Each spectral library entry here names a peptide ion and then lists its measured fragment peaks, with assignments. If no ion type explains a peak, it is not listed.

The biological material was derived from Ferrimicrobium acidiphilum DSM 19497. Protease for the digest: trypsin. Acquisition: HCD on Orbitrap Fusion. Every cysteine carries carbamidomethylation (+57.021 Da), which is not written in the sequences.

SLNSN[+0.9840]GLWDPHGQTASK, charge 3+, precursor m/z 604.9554
147.112	55	y1
173.128	999	a2
201.124	306	b2
202.082	91	internal NS
364.692	64	y7++
404.212	100	y8-H2O++
413.215	607	y8++
563.772	241	y10++
591.313	102	y6
620.306	101	y11++
648.823	324	y12++
706.342	352	y13++
728.370	95	y7
740.857	97	y14-H2O++
749.852	429	y14++
798.363	321	y15-NH3++
806.877	514	y15++
825.425	784	y8
940.454	280	y9
1126.542	178	y10
How sure: confident, 98%